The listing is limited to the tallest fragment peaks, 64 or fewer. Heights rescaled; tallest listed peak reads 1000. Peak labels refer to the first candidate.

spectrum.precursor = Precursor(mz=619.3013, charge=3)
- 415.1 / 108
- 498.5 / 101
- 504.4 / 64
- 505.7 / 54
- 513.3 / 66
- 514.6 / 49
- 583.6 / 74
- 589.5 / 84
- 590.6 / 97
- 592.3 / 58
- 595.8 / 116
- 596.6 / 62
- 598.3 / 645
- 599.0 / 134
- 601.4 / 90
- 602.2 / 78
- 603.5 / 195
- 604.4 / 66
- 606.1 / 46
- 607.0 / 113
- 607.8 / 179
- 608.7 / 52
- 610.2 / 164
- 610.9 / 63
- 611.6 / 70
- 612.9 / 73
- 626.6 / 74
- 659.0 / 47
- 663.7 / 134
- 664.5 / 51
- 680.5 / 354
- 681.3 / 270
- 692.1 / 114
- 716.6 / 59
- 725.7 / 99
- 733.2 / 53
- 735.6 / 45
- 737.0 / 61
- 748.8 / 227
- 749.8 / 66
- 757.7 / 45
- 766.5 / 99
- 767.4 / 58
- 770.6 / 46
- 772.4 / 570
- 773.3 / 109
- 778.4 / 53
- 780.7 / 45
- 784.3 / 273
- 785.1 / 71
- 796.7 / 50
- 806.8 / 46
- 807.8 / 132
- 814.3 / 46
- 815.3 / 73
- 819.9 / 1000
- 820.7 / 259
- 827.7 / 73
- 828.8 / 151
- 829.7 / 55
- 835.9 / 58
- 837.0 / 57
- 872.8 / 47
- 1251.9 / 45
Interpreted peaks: y6 (766.5), y12 2+ (748.8), y13 2+ +A (784.3), y14 2+ +A (819.9), y15 3+ +M[Oxidation] (595.8), b8 (815.3), y5-H2O (601.4), y11 2+ or b12-H2O 2+ (692.1), y6 isotope (767.4)
Call: AM[Oxidation]AALMPIFQFYGHDK
Match confidence: fairly high, 90%
PTMs: oxidation on M2; Elemental formula: C86H126N20O22S2; Monoisotopic mass: 1854.8797 Da; Precursor mass error: +1.3 ppm

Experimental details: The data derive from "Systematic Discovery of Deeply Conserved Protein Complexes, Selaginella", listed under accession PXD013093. The material is from Selaginella moellendorffii. Sample conditions: run type: fraction series; material: green tissue; extract: native protein extract, size exclusion chromatography; fraction: SEC fraction 23. Digestion was done with trypsin. Acquired on Orbitrap Fusion Lumos. Fragment masses are of low resolution, good to about 0.5 m/z.